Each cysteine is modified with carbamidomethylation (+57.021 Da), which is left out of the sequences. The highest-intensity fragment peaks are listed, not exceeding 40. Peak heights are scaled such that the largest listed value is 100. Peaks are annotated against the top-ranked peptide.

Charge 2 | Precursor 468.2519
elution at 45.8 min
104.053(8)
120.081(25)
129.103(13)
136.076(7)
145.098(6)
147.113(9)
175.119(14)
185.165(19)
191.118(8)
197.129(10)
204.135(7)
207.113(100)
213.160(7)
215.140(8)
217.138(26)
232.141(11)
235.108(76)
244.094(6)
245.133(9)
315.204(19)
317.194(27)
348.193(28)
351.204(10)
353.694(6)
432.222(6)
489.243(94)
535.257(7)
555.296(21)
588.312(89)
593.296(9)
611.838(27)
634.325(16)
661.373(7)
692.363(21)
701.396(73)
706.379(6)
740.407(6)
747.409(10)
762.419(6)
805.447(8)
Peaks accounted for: 175.119 is y1; 317.194 is y3; 432.222 is y4; 489.243 is y5; 588.312 is y6; 701.396 is y7; 351.204 is y7++; 235.108 is b2; 348.193 is b3; 207.113 is a2; 185.165 is int. LV-CO; 213.160 is int. LV; 244.094 is int. GDA; 120.081 is Imm-F
Top candidate: SFLVGDAAR [confident, 99%]
PTMs: none
Molecular formula: C41H66N12O13
Monoisotopic mass: 934.4872 Da
Precursor mass error: +2.2 ppm
Explained intensity: 67%
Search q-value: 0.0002
Precursor neutral mass: 934.489 Da

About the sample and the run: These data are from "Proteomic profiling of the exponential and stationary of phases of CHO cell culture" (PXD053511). Organism(s): Cricetulus griseus. Experimental condition: strain: CHO-K1GS (non-antibody producing); material: cell pellet; medium: CD FortiCHO with 4 mM L-glutamine; treatment: cycloheximide before harvest; dose: 100 µg/ml for 5 min; time: 96 h (exponential phase). Digestion protease: trypsin. The fragmentation method was HCD, and the measurements were made on Orbitrap Eclipse.